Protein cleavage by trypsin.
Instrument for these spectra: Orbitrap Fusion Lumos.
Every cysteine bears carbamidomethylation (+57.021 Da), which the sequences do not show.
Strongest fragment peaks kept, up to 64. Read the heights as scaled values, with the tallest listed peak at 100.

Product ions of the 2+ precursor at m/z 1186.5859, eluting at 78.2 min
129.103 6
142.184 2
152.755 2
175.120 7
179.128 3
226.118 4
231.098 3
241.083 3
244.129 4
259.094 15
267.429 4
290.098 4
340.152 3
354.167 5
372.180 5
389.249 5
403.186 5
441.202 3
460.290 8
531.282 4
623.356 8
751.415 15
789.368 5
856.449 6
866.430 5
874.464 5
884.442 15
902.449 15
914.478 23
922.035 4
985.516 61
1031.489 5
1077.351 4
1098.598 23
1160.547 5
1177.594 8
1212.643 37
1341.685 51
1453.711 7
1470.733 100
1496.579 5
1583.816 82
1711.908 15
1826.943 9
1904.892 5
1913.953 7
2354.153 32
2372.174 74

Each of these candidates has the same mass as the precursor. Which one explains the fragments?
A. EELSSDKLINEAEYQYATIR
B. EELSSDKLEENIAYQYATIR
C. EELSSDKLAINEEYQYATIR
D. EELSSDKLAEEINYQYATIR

Answer: B
b and y ions matched to peaks: 16 for A, 22 for B, 16 for C and 16 for D.

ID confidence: very strong, 99%
Explained peaks: 175.120 (y1) | 389.249 (y3) | 460.290 (y4) | 623.356 (y5) | 751.415 (y6) | 914.478 (y7) | 985.516 (y8) | 1098.598 (y9) | 1212.643 (y10) | 1341.685 (y11) | 1470.733 (y12) | 1583.816 (y13) | 1711.908 (y14) | 856.449 (y14(2+)) | 1826.943 (y15) | 1913.953 (y16) | 259.094 (b2) | 372.180 (b3) | 789.368 (b7) | 902.449 (b8) | 1031.489 (b9) | 1160.547 (b10) | 1453.711 (y12-17) | 241.083 (b2-18) | 354.167 (b3-18) | 441.202 (b4-18) | 884.442 (b8-18) | 231.098 (a2) | 1177.594 (prec-18(2+)) | 2372.174 (prec) | 244.129 (int(DK)) | 290.098 (int(SSD)) | 403.186 (int(LSSD))